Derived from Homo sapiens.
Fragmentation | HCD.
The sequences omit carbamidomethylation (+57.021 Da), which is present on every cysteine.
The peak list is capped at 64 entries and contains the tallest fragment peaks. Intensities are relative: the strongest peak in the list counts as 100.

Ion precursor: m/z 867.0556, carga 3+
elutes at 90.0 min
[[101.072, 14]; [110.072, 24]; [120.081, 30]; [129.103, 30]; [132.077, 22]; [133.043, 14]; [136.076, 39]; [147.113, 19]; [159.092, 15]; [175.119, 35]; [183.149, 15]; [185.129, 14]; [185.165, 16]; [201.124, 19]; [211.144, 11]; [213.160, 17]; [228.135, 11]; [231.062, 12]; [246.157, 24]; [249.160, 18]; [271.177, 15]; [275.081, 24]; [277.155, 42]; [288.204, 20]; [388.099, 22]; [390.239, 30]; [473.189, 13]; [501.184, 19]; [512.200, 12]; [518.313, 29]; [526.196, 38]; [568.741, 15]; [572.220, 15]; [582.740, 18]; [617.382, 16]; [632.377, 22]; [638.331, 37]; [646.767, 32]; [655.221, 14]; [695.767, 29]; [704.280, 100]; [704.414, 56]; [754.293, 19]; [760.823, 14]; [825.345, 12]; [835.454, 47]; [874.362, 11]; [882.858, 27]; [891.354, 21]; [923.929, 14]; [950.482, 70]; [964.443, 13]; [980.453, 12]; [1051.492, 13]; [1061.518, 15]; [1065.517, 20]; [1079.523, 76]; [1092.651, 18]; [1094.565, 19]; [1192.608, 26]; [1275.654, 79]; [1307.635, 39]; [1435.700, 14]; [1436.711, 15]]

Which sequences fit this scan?
NCDQHVHCLQDLEDMSVMVLR
Confidence in the match: near certain, 99%

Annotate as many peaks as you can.
175.119 -> y1; 288.204 -> y2; 518.313 -> y4; 617.382 -> y5; 704.414 -> y6; 835.454 -> y7; 950.482 -> y8; 1079.523 -> y9; 1192.608 -> y10; 1307.635 -> y11; 1435.700 -> y12; 275.081 -> b2; 655.221 -> b5; 754.293 -> b6; 891.354 -> b7; 526.196 -> b8++; 582.740 -> b9++; 646.767 -> b10++; 704.280 -> b11++; 760.823 -> b12++; 825.345 -> b13++; 882.858 -> b14++; 271.177 -> y2-NH3; 1061.518 -> y9-H2O; 695.767 -> b11-NH3++; 185.165 -> internal-VL-CO; 213.160 -> internal-VL; 473.189 -> internal-DLED; 101.072 -> imm. Q; 110.072 -> imm. H; 133.043 -> imm. C(cam); 1436.711 -> y12 M+1

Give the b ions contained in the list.
b2, b5, b6, b7, b8, b9, b10, b11, b12, b13 and b14.

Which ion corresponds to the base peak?
The peak at m/z 704.280 is the ion b11++, which here means the first 11 residues (NCDQHVHCLQD), charge 2+.

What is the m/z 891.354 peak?
Ion b7 is the peak at m/z 891.354: the first 7 residues (NCDQHVH), charge 1+.